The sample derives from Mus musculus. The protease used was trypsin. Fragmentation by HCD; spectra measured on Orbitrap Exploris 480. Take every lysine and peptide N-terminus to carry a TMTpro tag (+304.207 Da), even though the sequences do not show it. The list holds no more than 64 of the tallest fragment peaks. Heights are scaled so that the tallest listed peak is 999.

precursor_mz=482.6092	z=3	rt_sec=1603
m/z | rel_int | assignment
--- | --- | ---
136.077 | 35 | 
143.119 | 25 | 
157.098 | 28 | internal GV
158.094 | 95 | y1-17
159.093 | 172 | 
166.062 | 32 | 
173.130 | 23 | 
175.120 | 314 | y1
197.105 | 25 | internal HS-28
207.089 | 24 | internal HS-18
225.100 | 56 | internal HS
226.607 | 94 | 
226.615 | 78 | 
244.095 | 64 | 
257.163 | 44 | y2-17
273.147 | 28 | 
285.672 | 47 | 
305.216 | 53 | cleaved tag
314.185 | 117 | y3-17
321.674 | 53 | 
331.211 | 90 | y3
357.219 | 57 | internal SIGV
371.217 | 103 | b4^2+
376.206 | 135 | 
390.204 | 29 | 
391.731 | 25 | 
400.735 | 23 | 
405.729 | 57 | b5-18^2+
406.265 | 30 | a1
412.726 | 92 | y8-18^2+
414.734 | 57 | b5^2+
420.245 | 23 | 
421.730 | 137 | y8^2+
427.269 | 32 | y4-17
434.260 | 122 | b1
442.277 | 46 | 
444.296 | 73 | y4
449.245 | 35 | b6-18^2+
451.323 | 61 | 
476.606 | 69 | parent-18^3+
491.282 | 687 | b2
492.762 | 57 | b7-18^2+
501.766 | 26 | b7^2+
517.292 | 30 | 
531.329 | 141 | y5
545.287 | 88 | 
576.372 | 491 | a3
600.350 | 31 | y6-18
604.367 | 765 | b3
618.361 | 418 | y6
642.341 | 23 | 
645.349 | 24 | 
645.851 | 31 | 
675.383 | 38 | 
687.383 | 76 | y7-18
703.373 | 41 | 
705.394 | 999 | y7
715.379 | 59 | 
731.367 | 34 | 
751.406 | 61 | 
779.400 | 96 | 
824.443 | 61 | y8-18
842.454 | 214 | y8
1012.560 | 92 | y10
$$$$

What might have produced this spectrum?
EGIHSSSIGVR (confidence 99%)